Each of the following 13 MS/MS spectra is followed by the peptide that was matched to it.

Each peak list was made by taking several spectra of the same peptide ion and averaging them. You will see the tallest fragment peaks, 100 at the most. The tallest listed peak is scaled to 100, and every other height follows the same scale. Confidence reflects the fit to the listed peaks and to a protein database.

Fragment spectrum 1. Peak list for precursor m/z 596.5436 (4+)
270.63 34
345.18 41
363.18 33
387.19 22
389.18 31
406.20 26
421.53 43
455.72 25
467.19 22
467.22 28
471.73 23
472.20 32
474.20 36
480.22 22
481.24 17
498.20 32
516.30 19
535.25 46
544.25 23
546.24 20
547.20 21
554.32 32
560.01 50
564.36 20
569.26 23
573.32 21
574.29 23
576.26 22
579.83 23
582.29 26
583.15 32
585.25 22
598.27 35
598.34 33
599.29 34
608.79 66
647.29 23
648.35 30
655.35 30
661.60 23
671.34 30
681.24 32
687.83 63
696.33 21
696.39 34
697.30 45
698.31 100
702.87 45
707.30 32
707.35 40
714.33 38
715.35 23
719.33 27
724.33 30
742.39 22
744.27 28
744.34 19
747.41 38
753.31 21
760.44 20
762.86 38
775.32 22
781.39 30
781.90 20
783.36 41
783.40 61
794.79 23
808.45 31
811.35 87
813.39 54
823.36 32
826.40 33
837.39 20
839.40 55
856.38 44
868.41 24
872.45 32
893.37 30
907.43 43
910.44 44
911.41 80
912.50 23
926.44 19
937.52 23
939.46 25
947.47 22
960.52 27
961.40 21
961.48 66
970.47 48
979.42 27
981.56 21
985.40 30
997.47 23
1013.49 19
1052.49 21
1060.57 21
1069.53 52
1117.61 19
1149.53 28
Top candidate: HETLSENVVGTFGAQVDVHDTK 90%
Modified residues: none
Order not fixed by the main ion series: H1-L4, S5-E6, G10-T11, G13-Q15, V18-H19, D20-K22
Peak labels: y(3)-H2O at 345.18, y(3) at 363.18, y(11)+++ at 406.20, b(8)++ at 455.72, internal DVHD at 467.19, b(4) at 481.24, y(10)++ at 535.25, y(5)-NH3 at 582.29, y(5) at 599.29, y(11)++ at 608.79, y(13)++ at 687.83, y(6)-H2O at 696.33, b(6) at 697.30, y(6) at 714.33, a(7) at 783.36, b(7) at 811.35, y(7) at 813.39, b(16)-H2O++ at 826.40, b(8)-NH3 at 893.37, b(8) at 910.44, y(10)-NH3 at 1052.49, y(10) at 1069.53, b(11)-H2O at 1149.53

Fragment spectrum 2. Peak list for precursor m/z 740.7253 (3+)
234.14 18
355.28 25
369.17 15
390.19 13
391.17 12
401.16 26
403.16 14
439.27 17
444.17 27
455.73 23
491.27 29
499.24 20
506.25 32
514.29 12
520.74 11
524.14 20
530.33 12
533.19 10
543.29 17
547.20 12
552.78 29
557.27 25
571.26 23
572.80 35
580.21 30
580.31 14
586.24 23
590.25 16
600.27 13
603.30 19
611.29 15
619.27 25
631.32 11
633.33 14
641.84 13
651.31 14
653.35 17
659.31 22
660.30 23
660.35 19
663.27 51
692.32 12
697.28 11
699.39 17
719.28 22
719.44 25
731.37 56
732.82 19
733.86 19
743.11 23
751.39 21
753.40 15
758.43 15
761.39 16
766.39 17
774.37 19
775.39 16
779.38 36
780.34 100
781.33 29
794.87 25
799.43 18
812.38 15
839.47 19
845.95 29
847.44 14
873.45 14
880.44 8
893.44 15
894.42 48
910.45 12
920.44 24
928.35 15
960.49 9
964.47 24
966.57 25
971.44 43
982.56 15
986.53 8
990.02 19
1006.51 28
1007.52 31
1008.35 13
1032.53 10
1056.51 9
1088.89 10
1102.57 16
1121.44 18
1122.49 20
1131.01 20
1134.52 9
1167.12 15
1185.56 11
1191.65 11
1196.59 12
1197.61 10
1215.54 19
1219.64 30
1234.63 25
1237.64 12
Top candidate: LATGGTMVAAIDLLIEC[+57.0215]GVTSK 90%
Modified residues: carbamidomethylation on C17
Order not fixed by the main ion series: L1-V8, D12-L13, G18-T20, S21-K22
Peak labels: y(2) at 234.14, y(5) at 491.27, y(6) at 651.31, b(8) at 731.37, y(7) at 780.34, y(7) isotope at 781.33, b(10) at 873.45, y(8) at 893.44, b(11) at 986.53, y(9) at 1006.51, y(9) isotope at 1007.52, y(10)-NH3 at 1102.57, b(13)-H2O at 1196.59, b(13)-H2O isotope at 1197.61, y(11) at 1234.63

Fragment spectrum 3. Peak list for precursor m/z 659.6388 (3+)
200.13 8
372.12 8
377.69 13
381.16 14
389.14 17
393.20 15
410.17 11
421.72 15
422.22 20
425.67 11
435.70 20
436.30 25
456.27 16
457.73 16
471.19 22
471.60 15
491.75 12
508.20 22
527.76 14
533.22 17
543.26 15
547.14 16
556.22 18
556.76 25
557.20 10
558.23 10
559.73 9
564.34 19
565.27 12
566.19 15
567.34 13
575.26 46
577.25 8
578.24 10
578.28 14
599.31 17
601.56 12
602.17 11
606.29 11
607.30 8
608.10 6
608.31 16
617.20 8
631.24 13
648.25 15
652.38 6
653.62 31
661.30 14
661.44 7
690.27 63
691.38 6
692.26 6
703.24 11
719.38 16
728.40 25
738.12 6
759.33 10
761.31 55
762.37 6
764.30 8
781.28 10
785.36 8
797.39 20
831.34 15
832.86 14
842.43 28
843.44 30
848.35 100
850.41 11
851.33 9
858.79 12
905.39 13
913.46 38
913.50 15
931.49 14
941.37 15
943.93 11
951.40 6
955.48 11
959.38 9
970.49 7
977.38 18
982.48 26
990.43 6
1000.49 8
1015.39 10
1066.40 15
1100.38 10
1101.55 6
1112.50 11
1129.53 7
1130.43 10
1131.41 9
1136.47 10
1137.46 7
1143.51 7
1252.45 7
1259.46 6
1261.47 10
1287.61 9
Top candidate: KPPLQYDASESADC[+57.0215]GPGGK 99%
Modified residues: carbamidomethylation on C14
Order not fixed by the main ion series: K1-L4, Y6-D7, C14-K19
Peak labels: y(8)++ at 381.16, b(7)++ at 421.72, b(4) at 436.30, b(9)-H2O++ at 491.75, b(10)-NH3++ at 556.76, y(6)-NH3 at 558.23, y(12)-NH3++ at 559.73, b(5) at 564.34, b(10)++ at 565.27, y(6) at 575.26, internal PPLQY at 599.31, parent-H2O+++ at 653.62, y(7) at 690.27, y(8) at 761.31, y(9)-NH3 at 831.34, b(7) at 842.43, b(7) isotope at 843.44, y(9) at 848.35, b(8) at 913.46, y(10)-H2O at 959.38, y(10) at 977.38, b(9)-H2O at 982.48, b(9) at 1000.49, a(10) at 1101.55, b(10)-NH3 at 1112.50, b(10) at 1129.53, b(12) at 1287.61

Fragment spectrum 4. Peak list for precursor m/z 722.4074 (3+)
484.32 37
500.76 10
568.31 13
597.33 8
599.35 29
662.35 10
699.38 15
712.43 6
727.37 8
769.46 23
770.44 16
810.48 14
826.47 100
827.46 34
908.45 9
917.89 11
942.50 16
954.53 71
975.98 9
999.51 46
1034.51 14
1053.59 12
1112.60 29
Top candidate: KPDVQNLFGIVQGGLDPVLR 99%
Modified residues: none
Order not fixed by the main ion series: K1-F8, P17-R20
Peak labels: y(4) at 484.32, b(11)-H2O++ at 597.33, y(5) at 599.35, y(6) at 712.43, y(7) at 769.46, y(8) at 826.47, y(8) isotope at 827.46, b(8) at 942.50, y(9) at 954.53, b(9) at 999.51, y(10) at 1053.59, b(10) at 1112.60

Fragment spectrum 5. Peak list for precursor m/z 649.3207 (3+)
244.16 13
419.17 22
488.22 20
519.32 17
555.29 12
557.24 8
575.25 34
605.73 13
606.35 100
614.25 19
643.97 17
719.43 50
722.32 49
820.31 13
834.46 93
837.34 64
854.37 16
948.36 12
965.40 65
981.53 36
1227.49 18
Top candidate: KAC[+57.0215]QSFDQFDISFKPK 99%
Modified residues: carbamidomethylation on C3
Order not fixed by the main ion series: K1-Q4, F13-K14, P15-K16
Peak labels: y(2) at 244.16, b(7)++ at 419.17, b(4) at 488.22, y(4) at 519.32, y(9)++ at 555.29, b(5)-H2O at 557.24, b(5) at 575.25, b(10)-NH3++ at 605.73, y(5) at 606.35, b(10)++ at 614.25, y(6) at 719.43, b(6) at 722.32, y(7) at 834.46, b(7) at 837.34, b(8) at 965.40, y(8) at 981.53, b(10) at 1227.49

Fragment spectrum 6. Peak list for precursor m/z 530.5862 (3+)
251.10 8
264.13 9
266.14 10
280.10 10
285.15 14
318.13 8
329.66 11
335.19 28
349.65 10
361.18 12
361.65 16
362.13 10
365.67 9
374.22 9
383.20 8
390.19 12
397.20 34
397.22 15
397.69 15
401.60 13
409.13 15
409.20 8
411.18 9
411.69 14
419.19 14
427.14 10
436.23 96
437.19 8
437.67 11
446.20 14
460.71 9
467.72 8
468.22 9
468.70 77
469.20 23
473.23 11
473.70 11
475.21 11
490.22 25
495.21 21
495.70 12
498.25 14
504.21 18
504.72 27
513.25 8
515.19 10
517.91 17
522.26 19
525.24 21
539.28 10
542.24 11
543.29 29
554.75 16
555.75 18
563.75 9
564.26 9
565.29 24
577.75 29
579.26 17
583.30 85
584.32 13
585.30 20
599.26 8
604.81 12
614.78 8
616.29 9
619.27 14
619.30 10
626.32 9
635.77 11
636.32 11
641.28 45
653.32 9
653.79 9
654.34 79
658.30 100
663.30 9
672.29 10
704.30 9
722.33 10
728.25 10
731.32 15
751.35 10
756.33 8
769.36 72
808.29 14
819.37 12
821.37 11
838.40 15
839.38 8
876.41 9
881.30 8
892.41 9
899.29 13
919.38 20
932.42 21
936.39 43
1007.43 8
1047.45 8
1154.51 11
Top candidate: KREEDYDAFTSTK 99%
Modified residues: none
Order not fixed by the main ion series: R2-E4, S11-K13
Peak labels: b(5)++ at 329.66, y(3) at 335.19, b(3)-NH3 at 397.22, b(6)++ at 411.18, y(4) at 436.23, internal FTST at 437.19, b(7)++ at 468.70, b(7)++ isotope at 469.20, b(8)-H2O++ at 495.21, b(8)-NH3++ at 495.70, b(8)++ at 504.21, b(4) at 543.29, y(5)-H2O at 565.29, b(9)++ at 577.75, y(5) at 583.30, b(10)-H2O++ at 619.27, y(6)-H2O at 636.32, b(5)-NH3 at 641.28, y(6) at 654.34, b(5) at 658.30, y(12)++ at 731.32, y(7)-H2O at 751.35, y(7) at 769.36, b(6) at 821.37, b(7)-NH3 at 919.38, y(8) at 932.42, b(7) at 936.39, b(8) at 1007.43, y(9) at 1047.45, b(9) at 1154.51

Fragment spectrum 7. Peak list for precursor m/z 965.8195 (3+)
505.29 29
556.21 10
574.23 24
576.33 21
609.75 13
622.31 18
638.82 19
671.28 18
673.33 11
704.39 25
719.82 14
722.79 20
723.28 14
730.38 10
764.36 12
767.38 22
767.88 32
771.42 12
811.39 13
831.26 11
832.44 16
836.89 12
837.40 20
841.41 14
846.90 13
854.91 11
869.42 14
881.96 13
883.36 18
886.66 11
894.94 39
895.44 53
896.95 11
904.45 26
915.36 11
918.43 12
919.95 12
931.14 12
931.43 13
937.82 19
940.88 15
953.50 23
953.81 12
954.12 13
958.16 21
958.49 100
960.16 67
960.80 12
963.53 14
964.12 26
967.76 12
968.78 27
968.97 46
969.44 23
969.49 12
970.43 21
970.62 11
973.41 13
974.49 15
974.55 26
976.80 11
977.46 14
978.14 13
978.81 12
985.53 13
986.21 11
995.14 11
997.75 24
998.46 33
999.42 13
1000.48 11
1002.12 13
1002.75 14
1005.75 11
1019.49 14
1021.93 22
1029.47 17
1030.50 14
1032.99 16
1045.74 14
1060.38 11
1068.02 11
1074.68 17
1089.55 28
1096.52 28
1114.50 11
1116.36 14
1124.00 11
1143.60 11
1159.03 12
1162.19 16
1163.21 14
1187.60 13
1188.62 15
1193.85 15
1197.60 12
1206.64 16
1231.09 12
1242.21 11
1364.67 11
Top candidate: KLEMSATPTTTVC[+57.0215]ISSVEQQGAASLSAK 90%
Modified residues: carbamidomethylation on C13
Order not fixed by the main ion series: K1-M4, S5-T7, T11-I14, E18-Q19, G21-A22, S24-K28
Peak labels: y(5) at 505.29, y(6) at 576.33, b(12)-NH3++ at 622.31, y(14)-NH3++ at 673.33, y(8) at 704.39, b(14)++ at 767.38, b(14)++ isotope at 767.88, y(9) at 832.44, b(8)-NH3 at 841.41, b(17)-H2O++ at 894.94, b(17)-NH3++ at 895.44, y(18)++ at 918.43, parent-NH3+++ at 960.16, y(19)++ at 968.97, y(20)++ at 1019.49, y(21)++ at 1068.02, y(11) at 1089.55, b(20)++ at 1096.52, y(12) at 1188.62, y(24)++ at 1197.60, b(24)-NH3++ at 1231.09

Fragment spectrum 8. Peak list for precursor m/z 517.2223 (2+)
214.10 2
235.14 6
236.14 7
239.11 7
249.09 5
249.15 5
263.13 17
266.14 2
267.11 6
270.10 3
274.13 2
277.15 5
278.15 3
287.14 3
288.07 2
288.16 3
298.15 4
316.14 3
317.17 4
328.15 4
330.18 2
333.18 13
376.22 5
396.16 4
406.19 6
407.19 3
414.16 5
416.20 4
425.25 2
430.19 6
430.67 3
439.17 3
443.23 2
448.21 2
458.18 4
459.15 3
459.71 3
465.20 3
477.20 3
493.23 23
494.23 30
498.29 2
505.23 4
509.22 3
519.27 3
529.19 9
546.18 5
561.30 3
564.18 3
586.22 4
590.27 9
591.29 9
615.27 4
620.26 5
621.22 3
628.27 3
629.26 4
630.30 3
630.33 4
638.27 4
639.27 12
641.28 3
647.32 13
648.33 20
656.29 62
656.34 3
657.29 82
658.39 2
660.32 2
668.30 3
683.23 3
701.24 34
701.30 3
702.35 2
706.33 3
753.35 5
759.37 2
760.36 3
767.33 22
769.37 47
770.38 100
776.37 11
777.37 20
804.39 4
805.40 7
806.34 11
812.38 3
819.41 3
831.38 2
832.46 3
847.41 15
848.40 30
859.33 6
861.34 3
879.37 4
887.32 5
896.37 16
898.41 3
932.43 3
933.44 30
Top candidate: HEFDGDWK 99%
Modified residues: none
Order not fixed by the main ion series: none
Peak labels: a(2) at 239.11, b(2)-H2O at 249.09, b(2) at 267.11, y(2) at 333.18, b(3)-H2O at 396.16, y(3) at 448.21, y(4) at 505.23, b(4) at 529.19, b(5) at 586.22, y(5) at 620.26, b(6)-H2O at 683.23, b(6) at 701.24, y(6) at 767.33, a(7) at 859.33, b(7) at 887.32, y(7) at 896.37

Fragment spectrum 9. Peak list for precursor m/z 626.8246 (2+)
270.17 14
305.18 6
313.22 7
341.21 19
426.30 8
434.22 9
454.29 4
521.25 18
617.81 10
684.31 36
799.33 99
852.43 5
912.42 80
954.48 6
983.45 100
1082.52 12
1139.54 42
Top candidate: IGVAIDYSESAK 99%
Modified residues: none
Order not fixed by the main ion series: S10-K12
Peak labels: b(3) at 270.17, y(3) at 305.18, a(4) at 313.22, b(4) at 341.21, a(5) at 426.30, y(4) at 434.22, b(5) at 454.29, y(5) at 521.25, parent-H2O++ at 617.81, y(6) at 684.31, y(7) at 799.33, y(8) at 912.42, y(9) at 983.45, y(10) at 1082.52, y(11) at 1139.54

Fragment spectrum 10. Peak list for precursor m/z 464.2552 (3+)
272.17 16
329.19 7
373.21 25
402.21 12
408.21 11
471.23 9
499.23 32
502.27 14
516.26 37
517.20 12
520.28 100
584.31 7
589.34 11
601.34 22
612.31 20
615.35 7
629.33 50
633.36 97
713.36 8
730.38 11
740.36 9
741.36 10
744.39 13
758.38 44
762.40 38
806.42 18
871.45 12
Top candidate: KLC[+57.0215]NLELFTPR 99%
Modified residues: carbamidomethylation on C3
Order not fixed by the main ion series: K1-C3, P10-R11
Peak labels: y(2) at 272.17, y(3) at 373.21, b(3) at 402.21, b(4)-NH3 at 499.23, y(4)-H2O at 502.27, b(4) at 516.26, internal C[+57.0215]NLE at 517.20, y(4) at 520.28, a(5) at 601.34, b(5)-NH3 at 612.31, y(5)-H2O at 615.35, b(5) at 629.33, y(5) at 633.36, a(6) at 730.38, b(6)-H2O at 740.36, b(6)-NH3 at 741.36, y(6)-H2O at 744.39, b(6) at 758.38, y(6) at 762.40, b(7) at 871.45

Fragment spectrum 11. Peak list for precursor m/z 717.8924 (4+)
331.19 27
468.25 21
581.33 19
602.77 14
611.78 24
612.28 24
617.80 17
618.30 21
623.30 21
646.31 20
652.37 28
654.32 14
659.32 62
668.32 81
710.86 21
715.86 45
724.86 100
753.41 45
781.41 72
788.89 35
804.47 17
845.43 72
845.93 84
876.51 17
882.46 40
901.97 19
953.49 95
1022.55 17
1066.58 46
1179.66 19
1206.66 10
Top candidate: IPDAIHHHGAGGATLLQILAETALHPSK 90%
Modified residues: none
Order not fixed by the main ion series: I1-A13, P26-K28
Peak labels: y(3) at 331.19, y(4) at 468.25, y(5) at 581.33, b(13)++ at 617.80, b(13)++ isotope at 618.30, y(6) at 652.37, b(14)-H2O++ at 659.32, b(14)++ at 668.32, b(15)-H2O++ at 715.86, b(15)++ at 724.86, y(7) at 753.41, b(16)++ at 781.41, b(17)++ at 845.43, b(17)++ isotope at 845.93, y(8) at 882.46, b(18)++ at 901.97, y(9) at 953.49, y(10) at 1066.58, y(11) at 1179.66

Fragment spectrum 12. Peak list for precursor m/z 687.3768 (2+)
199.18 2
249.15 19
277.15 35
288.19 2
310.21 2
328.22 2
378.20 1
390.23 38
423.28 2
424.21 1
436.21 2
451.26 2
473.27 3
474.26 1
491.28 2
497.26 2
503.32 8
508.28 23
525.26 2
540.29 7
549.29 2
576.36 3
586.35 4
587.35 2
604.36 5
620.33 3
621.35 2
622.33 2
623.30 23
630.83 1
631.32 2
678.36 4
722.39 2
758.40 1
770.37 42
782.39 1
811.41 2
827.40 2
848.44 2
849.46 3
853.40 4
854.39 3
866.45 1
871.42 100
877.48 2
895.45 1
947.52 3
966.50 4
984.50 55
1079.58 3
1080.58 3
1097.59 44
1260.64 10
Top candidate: IYLLTFDGYLR 99%
Modified residues: none
From protein: NAD(P)H-quinone oxidoreductase subunit 5, chloroplastic (ndhF, P46620)
Order not fixed by the main ion series: Y9-R11
Peak labels: a(2) at 249.15, b(2) at 277.15, internal LLT-H2O at 310.21, internal LLT at 328.22, b(3) at 390.23, y(3) at 451.26, internal YLLT at 491.28, b(4) at 503.32, y(4) at 508.28, y(9)-H2O++ at 540.29, y(9)++ at 549.29, a(5) at 576.36, b(5)-H2O at 586.35, b(5)-H2O isotope at 587.35, b(5) at 604.36, y(5) at 623.30, y(10)++ at 630.83, parent-H2O++ at 678.36, y(6) at 770.37, b(7)-H2O at 848.44, y(7)-H2O at 853.40, y(7)-NH3 at 854.39, b(7) at 866.45, y(7) at 871.42, y(8)-H2O at 966.50, y(8) at 984.50, y(9)-H2O at 1079.58, y(9)-H2O isotope at 1080.58, y(9) at 1097.59, y(10) at 1260.64

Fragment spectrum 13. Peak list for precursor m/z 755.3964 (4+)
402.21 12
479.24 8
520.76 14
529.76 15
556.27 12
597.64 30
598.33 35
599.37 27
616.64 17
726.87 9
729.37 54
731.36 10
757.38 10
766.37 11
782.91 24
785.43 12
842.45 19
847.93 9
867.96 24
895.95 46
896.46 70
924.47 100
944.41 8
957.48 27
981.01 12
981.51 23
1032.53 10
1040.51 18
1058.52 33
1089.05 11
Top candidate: KLC[+57.0215]PVMLDTLGPEIQVHNSTGEPIELK 90%
Modified residues: carbamidomethylation on C3
Order not fixed by the main ion series: K1-C3, P4-V5, P12-E13, I14-T20, G21-E22, P23-K27
Peak labels: b(3) at 402.21, b(8)++ at 479.24, b(9)-H2O++ at 520.76, b(9)++ at 529.76, internal PVMLD at 556.27, y(16)+++ at 597.64, b(5) at 598.33, y(5) at 599.37, y(17)+++ at 616.64, b(6) at 729.37, y(14)++ at 782.91, y(7) at 785.43, b(7) at 842.45, y(16)++ at 895.95, y(16)++ isotope at 896.46, y(17)++ at 924.47, b(8) at 957.48, y(18)++ at 981.01, y(18)++ isotope at 981.51, b(9)-H2O at 1040.51, b(9) at 1058.52, y(20)++ at 1089.05

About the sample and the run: Sample from Zea mays. These are CID spectra.